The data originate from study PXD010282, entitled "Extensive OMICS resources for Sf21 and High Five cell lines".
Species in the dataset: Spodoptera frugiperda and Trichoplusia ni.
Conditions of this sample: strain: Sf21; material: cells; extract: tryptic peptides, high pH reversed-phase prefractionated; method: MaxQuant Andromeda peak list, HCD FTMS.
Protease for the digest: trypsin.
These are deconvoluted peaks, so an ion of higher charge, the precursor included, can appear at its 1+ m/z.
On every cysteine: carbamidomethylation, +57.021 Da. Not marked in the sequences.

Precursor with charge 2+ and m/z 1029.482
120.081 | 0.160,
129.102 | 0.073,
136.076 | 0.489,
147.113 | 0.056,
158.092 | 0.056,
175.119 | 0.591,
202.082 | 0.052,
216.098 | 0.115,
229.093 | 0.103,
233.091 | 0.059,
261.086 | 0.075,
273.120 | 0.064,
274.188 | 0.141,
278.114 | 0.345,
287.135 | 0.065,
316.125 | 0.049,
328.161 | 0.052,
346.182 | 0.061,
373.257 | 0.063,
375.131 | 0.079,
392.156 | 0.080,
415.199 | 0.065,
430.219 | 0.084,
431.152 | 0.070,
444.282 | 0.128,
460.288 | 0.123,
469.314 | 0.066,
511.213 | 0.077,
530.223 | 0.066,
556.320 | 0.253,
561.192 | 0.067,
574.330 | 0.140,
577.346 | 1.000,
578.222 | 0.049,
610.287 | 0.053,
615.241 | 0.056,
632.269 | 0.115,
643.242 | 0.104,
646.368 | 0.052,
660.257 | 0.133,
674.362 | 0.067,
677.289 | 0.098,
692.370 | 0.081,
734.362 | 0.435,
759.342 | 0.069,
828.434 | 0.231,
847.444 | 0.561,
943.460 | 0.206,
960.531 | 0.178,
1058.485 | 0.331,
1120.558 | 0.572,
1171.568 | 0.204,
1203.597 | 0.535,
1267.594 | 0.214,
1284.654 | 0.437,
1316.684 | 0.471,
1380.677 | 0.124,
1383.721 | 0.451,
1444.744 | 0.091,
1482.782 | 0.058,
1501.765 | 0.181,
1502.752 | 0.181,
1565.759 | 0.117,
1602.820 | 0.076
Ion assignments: imm. Y = 136.08 | y(1)-NH3 = 158.09 | y(1) = 175.12 | int(NS) = 202.08 | int(NT) = 216.10 | int(NN) = 229.09 | b(2)-NH3 = 261.09 | int(NTG) = 273.12 | y(2) = 274.19 | b(2) = 278.11 | int(TGQ) = 287.14 | y(3) = 373.26 | b(3)-NH3 = 375.13 | b(3) = 392.16 | y(4) = 460.29 | y(5)-H2O = 556.32 | y(5) = 574.33 | y(6) = 734.36 | y(7) = 847.44 | y(8) = 960.53 | y(9) = 1120.56 | y(10)-CH4SO = 1203.60 | y(10) = 1267.59 | y(11)-CH4SO = 1316.68 | y(11) = 1380.68 | y(12)-CH4SO = 1444.74 | y(13)-CH4SO = 1501.77 | y(13) = 1565.76
Peptide call: YNNTGQLM[Oxidation]CILCNSVVR
Confidence: very high, 99%
Modifications: oxidation on M8
Theoretical neutral mass: 2056.9493 Da
Share of listed intensity explained: 55%
Bond coverage: 14 of 16
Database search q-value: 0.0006
From protein: Zinc finger protein 830 (LOC118281670, A0A2H1WP75)
Order taken from the database: Y1-N2, G5-Q6